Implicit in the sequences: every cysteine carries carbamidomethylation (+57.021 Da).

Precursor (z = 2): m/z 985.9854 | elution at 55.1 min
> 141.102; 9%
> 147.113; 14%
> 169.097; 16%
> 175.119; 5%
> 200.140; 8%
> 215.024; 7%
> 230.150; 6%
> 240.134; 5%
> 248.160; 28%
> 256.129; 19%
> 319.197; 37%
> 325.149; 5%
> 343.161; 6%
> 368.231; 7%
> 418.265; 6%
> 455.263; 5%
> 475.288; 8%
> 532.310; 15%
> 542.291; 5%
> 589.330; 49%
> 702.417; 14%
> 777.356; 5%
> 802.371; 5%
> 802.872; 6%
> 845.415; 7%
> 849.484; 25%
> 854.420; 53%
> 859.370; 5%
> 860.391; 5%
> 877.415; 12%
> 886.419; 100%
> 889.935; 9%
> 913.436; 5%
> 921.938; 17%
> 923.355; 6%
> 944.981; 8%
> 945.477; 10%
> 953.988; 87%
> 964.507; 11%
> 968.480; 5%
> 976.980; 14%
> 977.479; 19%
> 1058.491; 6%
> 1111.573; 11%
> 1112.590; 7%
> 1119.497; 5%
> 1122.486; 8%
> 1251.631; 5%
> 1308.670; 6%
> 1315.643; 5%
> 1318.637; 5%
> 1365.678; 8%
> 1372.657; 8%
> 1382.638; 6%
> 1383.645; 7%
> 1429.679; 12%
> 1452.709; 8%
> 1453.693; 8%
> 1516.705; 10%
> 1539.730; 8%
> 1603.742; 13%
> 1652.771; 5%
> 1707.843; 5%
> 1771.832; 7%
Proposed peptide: KAPASSGGGM[Oxidation]FDFLGGGVATK (0.99)
Mods: oxidation on M10; Molecular formula: C86H135N23O28S; Error: -0.3 ppm; Intensity explained: 89%; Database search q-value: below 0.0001; Organism: Ectocarpus siliculosus; Order not shown by the fragments: P3-A4, G9-M10
Fragment ions: [(141.102, "int(AP-CO)"), (147.113, "y1"), (169.097, "int(AP)"), (200.140, "b2"), (230.150, "y2-H2O"), (240.134, "int(APA)"), (248.160, "y2"), (256.129, "int(PAS)"), (319.197, "y3"), (343.161, "int(PASS)"), (368.231, "b4"), (418.265, "y4"), (455.263, "b5"), (475.288, "y5"), (532.310, "y6"), (542.291, "b6"), (589.330, "y7"), (702.417, "y8"), (777.356, "b17(2+)"), (802.371, "y17(2+)"), (802.872, "y17(2+)+i"), (849.484, "y9"), (854.420, "y19-CH4SO(2+)"), (860.391, "b10"), (877.415, "y19-H2O(2+)"), (886.419, "y19(2+)"), (889.935, "y20-CH4SO(2+)"), (921.938, "y20(2+)"), (953.988, "parent-CH4SO(2+)"), (964.507, "y10"), (976.980, "parent-H2O(2+)"), (977.479, "parent-NH3(2+)"), (1058.491, "b12-CH4SO"), (1111.573, "y11"), (1122.486, "b12"), (1251.631, "y13-CH4SO"), (1315.643, "y13"), (1318.637, "b14-CH4SO"), (1365.678, "y15-CH4SO"), (1372.657, "y14"), (1382.638, "b14"), (1383.645, "b14+i"), (1429.679, "y15"), (1452.709, "y16-CH4SO"), (1516.705, "y16"), (1603.742, "y17"), (1652.771, "b18"), (1707.843, "y19-CH4SO"), (1771.832, "y19")]

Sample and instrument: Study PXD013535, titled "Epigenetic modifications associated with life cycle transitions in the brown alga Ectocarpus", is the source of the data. The sample is from Ectocarpus siliculosus. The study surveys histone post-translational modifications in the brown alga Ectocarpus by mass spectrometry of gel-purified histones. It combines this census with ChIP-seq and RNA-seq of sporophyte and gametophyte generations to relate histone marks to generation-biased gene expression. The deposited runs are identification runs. Experimental condition: strain: Ec32; material: histones from isolated nuclei; extract: acid-extracted histones, SDS-PAGE gel band, protease digest. Digested with trypsin. Precursors were fragmented using HCD; instrument: Q Exactive HF-X.